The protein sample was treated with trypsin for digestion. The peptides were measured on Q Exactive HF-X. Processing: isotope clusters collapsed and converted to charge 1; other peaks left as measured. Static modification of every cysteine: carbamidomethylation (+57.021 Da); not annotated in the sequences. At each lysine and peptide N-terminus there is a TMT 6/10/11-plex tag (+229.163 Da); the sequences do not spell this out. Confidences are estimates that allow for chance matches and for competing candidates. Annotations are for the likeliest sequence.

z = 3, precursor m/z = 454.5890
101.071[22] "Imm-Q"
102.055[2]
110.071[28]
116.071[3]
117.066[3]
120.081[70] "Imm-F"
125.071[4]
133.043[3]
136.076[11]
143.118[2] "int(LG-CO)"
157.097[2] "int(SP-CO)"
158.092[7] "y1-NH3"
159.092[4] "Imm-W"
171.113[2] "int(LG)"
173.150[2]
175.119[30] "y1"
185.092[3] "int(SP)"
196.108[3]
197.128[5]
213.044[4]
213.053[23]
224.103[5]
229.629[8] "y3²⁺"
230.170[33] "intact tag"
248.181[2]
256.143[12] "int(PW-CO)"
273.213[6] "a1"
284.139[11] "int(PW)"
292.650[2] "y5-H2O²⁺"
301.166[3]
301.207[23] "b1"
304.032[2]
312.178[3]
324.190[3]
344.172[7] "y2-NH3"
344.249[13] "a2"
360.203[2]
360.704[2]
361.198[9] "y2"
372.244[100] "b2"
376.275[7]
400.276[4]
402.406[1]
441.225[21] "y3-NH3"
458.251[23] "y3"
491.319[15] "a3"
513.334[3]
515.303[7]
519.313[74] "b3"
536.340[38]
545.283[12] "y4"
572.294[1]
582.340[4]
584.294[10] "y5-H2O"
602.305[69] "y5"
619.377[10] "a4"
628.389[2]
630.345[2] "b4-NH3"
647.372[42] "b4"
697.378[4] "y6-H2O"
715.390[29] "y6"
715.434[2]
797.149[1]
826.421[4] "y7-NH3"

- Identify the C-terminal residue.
  R = arginine.

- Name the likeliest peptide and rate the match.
  AAFQLGSPWR (very strong, 99%)

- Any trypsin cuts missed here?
  It has none.

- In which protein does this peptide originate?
  Aldehyde dehydrogenase, mitochondrial (ALDH2, P05091), residues 85 to 94.

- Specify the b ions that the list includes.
  b1, b2, b3 and b4.

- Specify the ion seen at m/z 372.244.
  Ion: b2. m/z: 372.244. Corresponds to the first 2 residues (AA), charge 1+.